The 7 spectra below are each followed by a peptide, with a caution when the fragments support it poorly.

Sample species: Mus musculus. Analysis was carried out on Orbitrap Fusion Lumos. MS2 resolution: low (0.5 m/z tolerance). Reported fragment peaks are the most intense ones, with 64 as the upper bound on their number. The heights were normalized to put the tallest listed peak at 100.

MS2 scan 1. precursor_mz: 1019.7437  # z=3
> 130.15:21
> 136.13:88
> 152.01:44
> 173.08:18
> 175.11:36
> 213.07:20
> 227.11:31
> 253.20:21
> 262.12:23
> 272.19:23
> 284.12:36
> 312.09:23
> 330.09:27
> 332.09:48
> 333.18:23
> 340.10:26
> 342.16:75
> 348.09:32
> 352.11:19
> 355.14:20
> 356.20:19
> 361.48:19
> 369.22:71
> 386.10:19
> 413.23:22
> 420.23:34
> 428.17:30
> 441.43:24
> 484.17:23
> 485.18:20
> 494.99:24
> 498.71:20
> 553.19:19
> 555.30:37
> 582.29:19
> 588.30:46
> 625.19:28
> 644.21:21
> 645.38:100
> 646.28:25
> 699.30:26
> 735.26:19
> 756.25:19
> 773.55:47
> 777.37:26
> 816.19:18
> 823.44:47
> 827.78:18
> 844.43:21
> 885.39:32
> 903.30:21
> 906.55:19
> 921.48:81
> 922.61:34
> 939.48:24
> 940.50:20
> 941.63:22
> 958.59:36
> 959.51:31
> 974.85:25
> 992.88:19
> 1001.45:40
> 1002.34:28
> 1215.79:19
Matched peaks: no ion series assigned
Rank 1: no peptide assigned

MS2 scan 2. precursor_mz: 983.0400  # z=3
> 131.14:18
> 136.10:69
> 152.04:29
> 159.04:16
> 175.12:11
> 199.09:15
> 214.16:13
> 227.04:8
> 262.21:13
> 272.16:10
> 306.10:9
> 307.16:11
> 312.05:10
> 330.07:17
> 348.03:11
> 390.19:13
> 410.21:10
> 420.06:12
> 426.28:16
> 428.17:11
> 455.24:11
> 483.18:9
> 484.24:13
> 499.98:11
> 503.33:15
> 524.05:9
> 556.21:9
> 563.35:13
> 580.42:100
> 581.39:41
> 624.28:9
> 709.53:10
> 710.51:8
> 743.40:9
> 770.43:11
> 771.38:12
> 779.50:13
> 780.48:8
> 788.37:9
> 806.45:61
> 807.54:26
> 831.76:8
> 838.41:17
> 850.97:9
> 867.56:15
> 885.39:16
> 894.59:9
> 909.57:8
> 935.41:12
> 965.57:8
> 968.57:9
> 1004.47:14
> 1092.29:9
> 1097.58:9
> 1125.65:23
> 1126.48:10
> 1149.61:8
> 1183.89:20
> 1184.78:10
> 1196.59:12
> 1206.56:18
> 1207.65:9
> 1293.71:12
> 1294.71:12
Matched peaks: {"y6": 580.42, "y8": 806.45, "y6 isotope": 581.39, "y8 isotope": 807.54, "b11": 1125.65, "a2": 131.14, "y4": 426.28, "b2": 159.04, "y10-H3PO4": 1004.47, "b11^2 or y6-NH3": 563.35, "b7": 771.38, "b12": 1196.59, "y9": 935.41, "y1": 175.12, "y7": 709.53, "b11 isotope": 1126.48, "y2": 272.16, "b6-H2O": 624.28, "y5": 483.18, "a7": 743.40, "y8-H2O": 788.37, "a11": 1097.58}
Rank 1: SAEPTREPGAEAES[+79.9663]GS[+79.9663]ES[+79.9663]EPEPGPGPR, 98%

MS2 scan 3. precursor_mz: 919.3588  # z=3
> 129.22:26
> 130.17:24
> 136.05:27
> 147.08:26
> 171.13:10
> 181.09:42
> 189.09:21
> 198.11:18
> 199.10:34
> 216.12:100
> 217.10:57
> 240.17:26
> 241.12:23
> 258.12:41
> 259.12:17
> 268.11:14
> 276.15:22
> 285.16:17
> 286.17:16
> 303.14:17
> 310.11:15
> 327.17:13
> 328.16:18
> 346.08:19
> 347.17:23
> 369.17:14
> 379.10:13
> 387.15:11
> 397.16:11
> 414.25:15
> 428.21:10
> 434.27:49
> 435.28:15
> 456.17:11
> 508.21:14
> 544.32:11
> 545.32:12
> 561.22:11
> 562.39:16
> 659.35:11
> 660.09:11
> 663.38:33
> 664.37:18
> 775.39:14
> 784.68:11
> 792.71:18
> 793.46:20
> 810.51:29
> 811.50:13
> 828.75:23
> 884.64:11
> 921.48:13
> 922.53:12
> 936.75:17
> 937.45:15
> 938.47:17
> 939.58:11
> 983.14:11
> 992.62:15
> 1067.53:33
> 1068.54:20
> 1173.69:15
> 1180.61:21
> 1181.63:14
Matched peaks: {"b2": 216.12, "y4": 434.27, "y2-H2O": 258.12, "b2-NH3": 199.10, "y9": 1067.53, "y6": 663.38, "y7": 810.51, "y1": 147.08, "y3": 347.17, "y2": 276.15, "y10": 1180.61, "y9 isotope": 1068.54, "b2-H2O": 198.11, "y6 isotope": 664.37, "y8": 938.47, "b3-H2O": 285.16, "b3": 303.14, "y5": 562.39, "y4 isotope": 435.28, "b4-H2O": 414.25, "y10 isotope": 1181.63, "y8-NH3": 921.48, "y7 isotope": 811.50, "y5-NH3": 545.32, "y5-H2O": 544.32, "y8 isotope": 939.58, "y11^2": 659.35, "b5": 561.22}
Rank 1: SQSEEQS[+79.9663]EAS[+79.9663]SEHLEQFTQSAEK, 35%; alternatively SQSEEQS[+79.9663]EASS[+79.9663]EHLEQFTQSAEK, 35%; alternatively SQSEEQSEAS[+79.9663]S[+79.9663]EHLEQFTQSAEK, 25%
These differ only in where the modification sits.

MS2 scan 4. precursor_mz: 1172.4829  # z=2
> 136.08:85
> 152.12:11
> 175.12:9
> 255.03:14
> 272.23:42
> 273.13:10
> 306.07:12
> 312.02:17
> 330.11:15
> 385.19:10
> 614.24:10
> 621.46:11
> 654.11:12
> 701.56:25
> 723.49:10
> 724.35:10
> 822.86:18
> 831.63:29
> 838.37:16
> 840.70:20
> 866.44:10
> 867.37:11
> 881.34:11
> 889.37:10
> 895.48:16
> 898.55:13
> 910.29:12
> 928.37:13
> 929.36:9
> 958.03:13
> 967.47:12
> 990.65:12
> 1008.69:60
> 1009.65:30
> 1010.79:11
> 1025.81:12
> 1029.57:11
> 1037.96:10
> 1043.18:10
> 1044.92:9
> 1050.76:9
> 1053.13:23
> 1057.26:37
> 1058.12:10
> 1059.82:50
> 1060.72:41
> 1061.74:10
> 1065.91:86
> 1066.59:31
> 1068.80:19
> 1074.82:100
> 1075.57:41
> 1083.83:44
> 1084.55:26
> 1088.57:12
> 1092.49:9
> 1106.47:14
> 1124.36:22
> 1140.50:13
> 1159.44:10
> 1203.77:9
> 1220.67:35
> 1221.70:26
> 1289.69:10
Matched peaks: {"y9": 1008.69, "y2": 272.23, "y11": 1220.67, "y9 isotope": 1009.65, "y15-H3PO4^2": 831.63, "y11 isotope": 1221.70, "y6": 701.56, "b9": 1124.36, "y8": 895.48, "y7": 838.37, "b9-H2O or y10-NH3": 1106.47, "y9-H2O": 990.65, "b6-H2O": 654.11, "b16-H3PO4^2": 867.37, "y5": 614.24, "y3": 385.19, "y12-H3PO4": 1289.69, "y1": 175.12}
Rank 1: T[+79.9663]NSSDSERS[+79.9663]PDLGHSTQIPR, 25%; alternatively TNSS[+79.9663]DSERS[+79.9663]PDLGHSTQIPR, 25%; alternatively TNS[+79.9663]SDSERS[+79.9663]PDLGHSTQIPR, 20%; alternatively T[+79.9663]NSS[+79.9663]DSERSPDLGHSTQIPR, 5%; alternatively other, 25%
These differ only in where the modification sits.

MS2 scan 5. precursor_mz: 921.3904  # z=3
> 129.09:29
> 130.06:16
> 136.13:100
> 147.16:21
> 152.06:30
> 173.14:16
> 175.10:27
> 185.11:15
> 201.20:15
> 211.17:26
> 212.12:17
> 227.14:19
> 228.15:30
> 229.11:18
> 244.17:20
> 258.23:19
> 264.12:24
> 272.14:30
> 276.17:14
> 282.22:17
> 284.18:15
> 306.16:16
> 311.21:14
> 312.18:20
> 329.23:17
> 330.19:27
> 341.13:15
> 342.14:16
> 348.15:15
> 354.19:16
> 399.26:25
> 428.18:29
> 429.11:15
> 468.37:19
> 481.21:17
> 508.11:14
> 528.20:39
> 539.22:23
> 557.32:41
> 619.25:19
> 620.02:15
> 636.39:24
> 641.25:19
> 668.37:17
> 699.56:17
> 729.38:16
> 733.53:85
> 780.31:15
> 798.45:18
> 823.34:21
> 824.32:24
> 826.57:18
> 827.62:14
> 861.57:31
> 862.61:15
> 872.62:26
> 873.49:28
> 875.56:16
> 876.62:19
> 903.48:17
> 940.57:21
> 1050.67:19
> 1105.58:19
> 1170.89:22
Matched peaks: no ion series assigned
Rank 1: no confident match

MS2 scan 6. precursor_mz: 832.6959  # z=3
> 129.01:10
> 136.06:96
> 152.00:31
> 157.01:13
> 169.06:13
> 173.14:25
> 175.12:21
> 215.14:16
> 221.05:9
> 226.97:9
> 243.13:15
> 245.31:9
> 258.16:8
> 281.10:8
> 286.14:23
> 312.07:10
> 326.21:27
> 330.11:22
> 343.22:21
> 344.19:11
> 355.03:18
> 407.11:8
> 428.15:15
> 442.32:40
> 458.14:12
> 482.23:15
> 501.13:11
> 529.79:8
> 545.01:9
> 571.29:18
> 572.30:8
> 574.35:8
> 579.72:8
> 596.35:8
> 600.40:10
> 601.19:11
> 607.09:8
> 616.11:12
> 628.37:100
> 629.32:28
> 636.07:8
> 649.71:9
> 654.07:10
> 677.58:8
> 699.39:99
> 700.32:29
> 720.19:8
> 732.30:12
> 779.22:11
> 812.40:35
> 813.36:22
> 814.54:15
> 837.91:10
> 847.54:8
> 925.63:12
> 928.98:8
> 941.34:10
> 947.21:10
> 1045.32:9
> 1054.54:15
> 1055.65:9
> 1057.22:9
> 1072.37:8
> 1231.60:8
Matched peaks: {"y6": 628.37, "y7": 699.39, "y4": 442.32, "y8": 812.40, "y7 isotope": 700.32, "y6 isotope": 629.32, "y3-NH3": 326.21, "b2": 173.14, "b3": 286.14, "y8 isotope": 813.36, "y3": 343.22, "y1": 175.12, "y5": 571.29, "y10": 1054.54, "y9": 925.63, "y10 isotope": 1055.65, "b10-H3PO4": 1045.32, "y5 isotope": 572.30, "y13^2": 677.58, "a3": 258.16, "b12-H3PO4": 1231.60}
Rank 1: TALPT[+79.9663]S[+79.9663]GSS[+79.9663]TGELELLAGEVPAR, 25%; alternatively TALPT[+79.9663]S[+79.9663]GS[+79.9663]STGELELLAGEVPAR, 25%; alternatively TALPTSGS[+79.9663]S[+79.9663]T[+79.9663]GELELLAGEVPAR, 10%; alternatively TALPTS[+79.9663]GS[+79.9663]S[+79.9663]TGELELLAGEVPAR, 10%; alternatively other, 30%
These differ only in where the modification sits.

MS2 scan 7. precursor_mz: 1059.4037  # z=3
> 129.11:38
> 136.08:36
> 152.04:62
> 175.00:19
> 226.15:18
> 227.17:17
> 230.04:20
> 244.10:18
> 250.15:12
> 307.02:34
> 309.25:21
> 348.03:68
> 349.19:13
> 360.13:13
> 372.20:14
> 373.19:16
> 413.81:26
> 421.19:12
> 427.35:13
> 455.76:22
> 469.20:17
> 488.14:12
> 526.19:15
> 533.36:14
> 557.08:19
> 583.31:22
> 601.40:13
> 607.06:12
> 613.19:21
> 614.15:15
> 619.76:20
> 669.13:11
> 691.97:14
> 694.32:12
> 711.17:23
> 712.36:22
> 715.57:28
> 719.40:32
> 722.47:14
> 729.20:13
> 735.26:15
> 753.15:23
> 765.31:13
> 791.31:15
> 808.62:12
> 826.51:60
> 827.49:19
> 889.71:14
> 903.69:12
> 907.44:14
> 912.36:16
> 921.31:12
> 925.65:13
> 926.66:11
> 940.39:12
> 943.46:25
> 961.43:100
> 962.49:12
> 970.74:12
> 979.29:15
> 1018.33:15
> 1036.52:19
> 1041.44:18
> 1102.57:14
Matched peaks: no ion series assigned
Rank 1: unknown